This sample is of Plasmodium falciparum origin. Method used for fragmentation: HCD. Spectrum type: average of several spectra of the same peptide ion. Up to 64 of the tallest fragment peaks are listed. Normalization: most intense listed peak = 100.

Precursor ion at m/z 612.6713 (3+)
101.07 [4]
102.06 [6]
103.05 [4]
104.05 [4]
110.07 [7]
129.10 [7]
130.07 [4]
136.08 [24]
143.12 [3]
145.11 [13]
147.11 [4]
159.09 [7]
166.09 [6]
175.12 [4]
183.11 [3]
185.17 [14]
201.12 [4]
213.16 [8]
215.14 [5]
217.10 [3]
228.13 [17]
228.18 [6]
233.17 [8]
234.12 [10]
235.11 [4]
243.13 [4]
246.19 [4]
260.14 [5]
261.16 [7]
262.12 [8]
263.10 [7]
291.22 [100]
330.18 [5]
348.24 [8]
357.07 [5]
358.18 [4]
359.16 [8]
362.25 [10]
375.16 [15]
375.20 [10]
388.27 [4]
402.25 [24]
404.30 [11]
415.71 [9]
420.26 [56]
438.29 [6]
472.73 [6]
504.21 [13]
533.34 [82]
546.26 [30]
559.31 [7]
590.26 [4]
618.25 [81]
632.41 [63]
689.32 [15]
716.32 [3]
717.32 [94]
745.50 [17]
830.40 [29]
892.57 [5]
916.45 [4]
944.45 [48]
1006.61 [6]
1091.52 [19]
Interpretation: (itraq4)-DDENVLNFLVLEK(itraq4)
Confidence in the match: 99%
Next best: nothing close
PTMs: an iTRAQ 4-plex tag on the N-terminus and an iTRAQ 4-plex tag on K13 | Cleavages seen: 12 of 12 | Protein's organism: Plasmodium falciparum | Order not fixed by the main ion series: none
Explained peaks:
102.06  imm E
145.11  tag ion
185.17  internal VL-CO
213.16  internal VL
215.14  internal LE-CO
228.13  internal LN
233.17  internal FL-CO
234.12  internal NF-CO
243.13  internal LE
260.14  b1
261.16  internal FL
262.12  internal NF
291.22  y1
375.16  b2
375.20  internal LNF
402.25  y2-H2O
420.26  y2
504.21  b3
533.34  y3
590.26  a4
618.25  b4
632.41  y4
689.32  a5
717.32  b5
745.50  y5
830.40  b6
892.57  y6
916.45  a7
944.45  b7
1006.61  y7
1091.52  b8